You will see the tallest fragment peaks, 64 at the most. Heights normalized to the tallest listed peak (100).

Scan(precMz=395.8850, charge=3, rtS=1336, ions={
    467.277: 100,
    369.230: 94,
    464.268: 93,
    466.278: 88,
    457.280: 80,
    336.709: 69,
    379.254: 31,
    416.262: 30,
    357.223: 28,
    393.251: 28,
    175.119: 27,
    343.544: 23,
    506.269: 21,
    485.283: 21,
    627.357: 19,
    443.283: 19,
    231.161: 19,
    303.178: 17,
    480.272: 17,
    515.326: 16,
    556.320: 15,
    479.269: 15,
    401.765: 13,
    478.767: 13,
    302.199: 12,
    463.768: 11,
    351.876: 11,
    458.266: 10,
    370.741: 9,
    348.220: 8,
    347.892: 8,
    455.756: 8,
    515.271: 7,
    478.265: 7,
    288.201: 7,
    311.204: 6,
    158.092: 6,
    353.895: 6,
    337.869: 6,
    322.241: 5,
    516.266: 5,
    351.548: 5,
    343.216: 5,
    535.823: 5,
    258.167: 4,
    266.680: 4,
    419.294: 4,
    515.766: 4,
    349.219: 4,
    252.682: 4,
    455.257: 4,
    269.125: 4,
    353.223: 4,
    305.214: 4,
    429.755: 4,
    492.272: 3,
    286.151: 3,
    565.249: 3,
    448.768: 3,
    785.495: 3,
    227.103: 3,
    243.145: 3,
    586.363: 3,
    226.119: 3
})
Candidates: {"(tmtpro)-RAAS(ph)IQR": "99%"}
Modifications: a TMTpro tag on the N-terminus and phosphorylation on S4
Monoisotopic mass: 1184.6352 Da
Mass error: -1.7 ppm
Share of listed intensity explained: 37%
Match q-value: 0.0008
Source protein: Bridging integrator 2 (Bin2, D3Z6Q9)
Neutral mass: 1184.633 Da
Order not fixed by the main ion series: none
Annotation:
mz,ion
158.092,y1-NH3
175.119,y1
231.161,b1++
243.145,y4-H3PO4++
258.167,b2-NH3++
266.680,b2++
286.151,y2-NH3
302.199,b3++
303.178,y2
305.214,tag ion
336.709,b4-H3PO4++
393.251,b5-H3PO4++
416.262,y3
457.280,b6-H3PO4++
485.283,y4-H3PO4
506.269,b6++
515.326,b2-NH3
556.320,y5-H3PO4
565.249,y4-H2O
586.363,b3-NH3
627.357,y6-H3PO4
785.495,b5-H3PO4

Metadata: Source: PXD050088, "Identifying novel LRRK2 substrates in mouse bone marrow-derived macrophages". The sample was sourced from Mus musculus. Recorded for this sample: material: bone marrow-derived macrophages. Proteins were digested with trypsin. Spectra were recorded on Orbitrap Eclipse using CID fragmentation.